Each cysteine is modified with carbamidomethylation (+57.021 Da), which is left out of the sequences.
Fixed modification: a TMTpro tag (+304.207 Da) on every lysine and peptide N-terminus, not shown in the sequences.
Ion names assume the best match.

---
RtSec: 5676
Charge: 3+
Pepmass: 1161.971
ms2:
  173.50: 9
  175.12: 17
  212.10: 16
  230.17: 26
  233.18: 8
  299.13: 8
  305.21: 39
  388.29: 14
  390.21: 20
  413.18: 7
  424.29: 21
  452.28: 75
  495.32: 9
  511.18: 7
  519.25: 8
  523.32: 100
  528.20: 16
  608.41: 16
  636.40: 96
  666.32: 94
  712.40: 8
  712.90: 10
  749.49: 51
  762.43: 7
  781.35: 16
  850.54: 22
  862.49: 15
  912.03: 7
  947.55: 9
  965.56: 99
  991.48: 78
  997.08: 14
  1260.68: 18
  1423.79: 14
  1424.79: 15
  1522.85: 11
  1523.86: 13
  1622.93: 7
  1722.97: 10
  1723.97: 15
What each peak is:
523.32: b(2)
965.56: b(6)
636.40: b(3)
666.32: y(5)
991.48: y(8)
452.28: b(1)
749.49: b(4)
305.21: whole tag
850.54: b(5)
424.29: a(1)
390.21: y(3)
175.12: y(1)
781.35: y(6)
528.20: PNSND internal
212.10: PN internal
608.41: a(3)
1723.97: y(12) iso1
1424.79: y(9) iso1
1423.79: y(9)
1523.86: y(10) iso1
1522.85: y(10)
712.90: y(9)²⁺ iso1
1722.97: y(12)
495.32: a(2)
947.55: b(6)-H2O
712.40: y(9)²⁺
299.13: PNS internal
519.25: y(4)
413.18: PNSN internal
Suggested sequence: FAILTDPNSNDGLVTVVKPIDFETNR
Conf.: near certain
Could also be: none in contention
Modifications: only the fixed ones
Theoretical neutral mass: 3482.8906 Da
Bond coverage: 15 of 25
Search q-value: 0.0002
Source protein: Cadherin-2 (Cdh2, Q9Z1Y3)
Observed mass: 3482.891 Da
Order not fixed by the main ion series: P7-V14, T15-V16, P19-I20, T24-N25

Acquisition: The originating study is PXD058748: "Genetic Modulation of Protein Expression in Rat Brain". Sample species: Rattus norvegicus. Recorded for this sample: material: whole brain. Proteolysis: trypsin. Instrument = Orbitrap Fusion; fragmentation = HCD.